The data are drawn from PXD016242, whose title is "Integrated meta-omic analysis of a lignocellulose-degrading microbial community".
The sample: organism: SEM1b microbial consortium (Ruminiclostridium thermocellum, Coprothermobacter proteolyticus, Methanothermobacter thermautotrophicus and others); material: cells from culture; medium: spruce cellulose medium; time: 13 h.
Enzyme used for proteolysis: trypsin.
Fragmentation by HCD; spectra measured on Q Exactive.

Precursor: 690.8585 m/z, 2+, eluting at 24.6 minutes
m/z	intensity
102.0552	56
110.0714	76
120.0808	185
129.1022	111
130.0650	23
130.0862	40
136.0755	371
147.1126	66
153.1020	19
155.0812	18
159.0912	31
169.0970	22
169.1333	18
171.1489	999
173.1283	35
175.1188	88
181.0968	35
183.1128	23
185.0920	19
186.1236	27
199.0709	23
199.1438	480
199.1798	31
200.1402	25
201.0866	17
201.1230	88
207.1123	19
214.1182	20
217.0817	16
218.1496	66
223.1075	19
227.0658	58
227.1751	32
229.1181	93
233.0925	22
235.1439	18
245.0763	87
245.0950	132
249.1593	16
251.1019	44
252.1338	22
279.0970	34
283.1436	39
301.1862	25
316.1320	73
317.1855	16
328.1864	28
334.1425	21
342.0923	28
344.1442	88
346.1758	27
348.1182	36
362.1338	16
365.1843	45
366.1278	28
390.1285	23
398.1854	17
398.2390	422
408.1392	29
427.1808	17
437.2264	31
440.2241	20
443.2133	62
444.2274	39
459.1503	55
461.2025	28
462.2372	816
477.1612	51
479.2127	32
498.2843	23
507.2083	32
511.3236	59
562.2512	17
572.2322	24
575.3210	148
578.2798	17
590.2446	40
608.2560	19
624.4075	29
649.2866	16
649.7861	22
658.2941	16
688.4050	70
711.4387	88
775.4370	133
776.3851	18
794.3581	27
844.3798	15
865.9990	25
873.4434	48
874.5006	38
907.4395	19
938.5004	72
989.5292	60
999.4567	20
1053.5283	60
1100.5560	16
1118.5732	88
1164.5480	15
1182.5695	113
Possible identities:
1. VVEDYSLLPM(ox)AK: 0.99
Modified residues: oxidation on M10 | Molecular formula: C62H101N13O20S | Monoisotopic mass: 1379.7007 Da | Share of listed intensity explained: 79% | Bonds covered: 10 of 11 | Source protein: thymidine phosphorylase (pdp, B5Y8P2) | Residues: 316-327 | Precursor neutral mass: 1379.702 Da
Peaks accounted for:
| m/z | ion |
|---|---|
| 102.0552 | imm E |
| 129.1022 | y1-H2O |
| 130.0862 | y1-NH3 |
| 136.0755 | imm Y |
| 147.1126 | y1 |
| 171.1489 | a2 |
| 199.1438 | b2 |
| 199.1798 | LL-CO internal |
| 200.1402 | y2-H2O |
| 201.1230 | y2-NH3 |
| 217.0817 | ED-CO internal |
| 218.1496 | y2 |
| 223.1075 | YS-CO internal |
| 227.0658 | ED-H2O internal |
| 227.1751 | LL internal |
| 229.1181 | VE internal |
| 233.0925 | YS-H2O internal |
| 245.0763 | ED internal |
| 245.0950 | PM(ox) internal |
| 251.1019 | YS internal |
| 279.0970 | DY internal |
| 301.1862 | y3-CH4SO |
| 316.1320 | PM(ox)A internal |
| 328.1864 | b3 |
| 344.1442 | VED internal |
| 348.1182 | DYS-H2O internal |
| 365.1843 | y3 |
| 366.1278 | DYS internal |
| 390.1285 | EDY-H2O internal |
| 398.2390 | y4-CH4SO |
| 408.1392 | EDY internal |
| 443.2133 | b4 |
| 444.2274 | y4-H2O |
| 462.2372 | y4 |
| 479.2127 | DYSL internal |
| 507.2083 | VEDY internal |
| 511.3236 | y5-CH4SO |
| 575.3210 | y5 |
| 624.4075 | y6-CH4SO |
| 688.4050 | y6 |
| 711.4387 | y7-CH4SO |
| 775.4370 | y7 |
| 874.5006 | y8-CH4SO |
| 938.5004 | y8 |
| 989.5292 | y9-CH4SO |
| 1053.5283 | y9 |
| 1118.5732 | y10-CH4SO |
| 1182.5695 | y10 |